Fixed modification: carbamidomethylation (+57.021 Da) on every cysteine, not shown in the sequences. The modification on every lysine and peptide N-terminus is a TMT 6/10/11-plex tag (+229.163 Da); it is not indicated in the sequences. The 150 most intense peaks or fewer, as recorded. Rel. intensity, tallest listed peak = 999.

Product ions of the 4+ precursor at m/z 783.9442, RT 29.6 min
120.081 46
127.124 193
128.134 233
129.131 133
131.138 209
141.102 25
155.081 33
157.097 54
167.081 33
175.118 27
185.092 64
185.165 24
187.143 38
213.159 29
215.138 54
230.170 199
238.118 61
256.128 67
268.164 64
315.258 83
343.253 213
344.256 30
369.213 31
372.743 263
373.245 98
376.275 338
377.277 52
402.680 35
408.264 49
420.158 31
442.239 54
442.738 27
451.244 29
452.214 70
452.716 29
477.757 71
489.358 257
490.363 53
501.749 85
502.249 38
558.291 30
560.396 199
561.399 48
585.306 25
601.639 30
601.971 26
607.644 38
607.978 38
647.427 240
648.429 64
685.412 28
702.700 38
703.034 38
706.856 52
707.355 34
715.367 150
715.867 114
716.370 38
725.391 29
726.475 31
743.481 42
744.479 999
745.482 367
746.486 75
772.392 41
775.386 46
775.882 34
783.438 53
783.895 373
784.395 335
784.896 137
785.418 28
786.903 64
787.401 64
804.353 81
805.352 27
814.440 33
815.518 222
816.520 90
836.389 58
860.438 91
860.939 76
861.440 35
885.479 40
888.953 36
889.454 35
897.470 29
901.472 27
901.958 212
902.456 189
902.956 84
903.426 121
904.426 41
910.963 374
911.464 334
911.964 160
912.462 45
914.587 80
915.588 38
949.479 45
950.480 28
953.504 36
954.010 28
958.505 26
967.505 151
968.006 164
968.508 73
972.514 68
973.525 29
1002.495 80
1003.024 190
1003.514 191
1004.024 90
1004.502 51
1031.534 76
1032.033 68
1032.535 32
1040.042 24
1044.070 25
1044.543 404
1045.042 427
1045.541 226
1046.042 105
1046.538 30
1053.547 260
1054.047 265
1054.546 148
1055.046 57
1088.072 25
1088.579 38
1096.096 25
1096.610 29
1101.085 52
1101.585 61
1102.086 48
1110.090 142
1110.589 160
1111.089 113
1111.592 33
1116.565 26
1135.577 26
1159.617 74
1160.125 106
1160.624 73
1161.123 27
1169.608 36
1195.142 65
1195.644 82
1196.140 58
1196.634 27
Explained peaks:
  376.275 y1 +K
  489.358 y2 +L
  560.396 y3 +A
  647.427 y4 +S
  744.479 y5 +P
  372.743 y5^2
  815.518 y6 +A
  408.264 y6^2
  914.587 y7 +V
  343.253 b1 +L
  685.412 b5
  901.472 b7 +ES
  972.514 b8 +A
  786.903 b13^2
  860.438 b14^2 +F
  910.963 b15^2 +T
  967.505 b16^2 +I
  1003.024 b17^2 +A
  1053.547 b18^2 +T
  1110.090 b19^2 +L
  1159.617 b20^2 +V
  1195.142 b21^2 +A
  726.475 y5-H2O
  901.958 b15-H2O^2
  958.505 b16-H2O^2
  1044.543 b18-H2O^2
  1101.085 b19-H2O^2
  315.258 a1
  157.097 int PS-CO
  167.081 int PS-H2O
  185.092 int PS
  185.165 int LV-CO
  187.143 int IT-CO
  213.159 int LV
  215.138 int IT
  238.118 int PTG-H2O
  256.128 int PTG
  268.164 int VAP
  369.213 int PSAL
  120.081 Imm-F
  230.170 cleaved tag
  127.124 reporter ion
  128.134 reporter ion
  129.131 reporter ion
  131.138 reporter ion
  344.256 b1 isotope
  373.245 y5^2 isotope
  377.277 y1 isotope
  490.363 y2 isotope
  561.399 y3 isotope
  648.429 y4 isotope
  745.482 y5 isotope
  746.486 y5 2nd isotope
  787.401 b13^2 isotope
  816.520 y6 isotope
  860.939 b14^2 isotope
  861.440 b14^2 2nd isotope
  902.456 b15-H2O^2 isotope
  902.956 b15-H2O^2 2nd isotope
  911.464 b15^2 isotope
  911.964 b15^2 2nd isotope
  912.462 b15^2 3rd isotope
  915.588 y7 isotope
  968.006 b16^2 isotope
  968.508 b16^2 2nd isotope
  973.525 b8 isotope
  1045.042 b18-H2O^2 isotope
  1045.541 b18-H2O^2 2nd isotope
  1046.042 b18-H2O^2 3rd isotope
  1054.047 b18^2 isotope
  1054.546 b18^2 2nd isotope
  1055.046 b18^2 3rd isotope
  1101.585 b19-H2O^2 isotope
  1102.086 b19-H2O^2 2nd isotope
  1110.589 b19^2 isotope
  1111.089 b19^2 2nd isotope
  1111.592 b19^2 3rd isotope
  1160.125 b20^2 isotope
  1160.624 b20^2 2nd isotope
  1161.123 b20^2 3rd isotope
  1195.644 b21^2 isotope
  1196.140 b21^2 2nd isotope
  1196.634 b21^2 3rd isotope
Interpretation: LPTGSESAITDRDFTIATLVAPSALK, probability 99%
Modified residues: only the fixed ones
Protein match: Large ribosomal subunit protein bL25 (rplY, A0A222EUH0)
Location: 166-191
Protein's organism: Qipengyuania flava
Residues whose order the peaks leave open: P2-S5, E6-S7, I9-D13

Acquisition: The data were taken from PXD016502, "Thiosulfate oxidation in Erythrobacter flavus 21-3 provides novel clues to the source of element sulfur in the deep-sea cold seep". In terms of species, the sample is from Qipengyuania flava. The sample: strain: 21-3; genome: CP032228; material: cells; genotype: wild type; medium: 2216E marine broth in artificial seawater. Cleaved with trypsin. Acquisition details: instrument Q Exactive Plus, fragmentation HCD.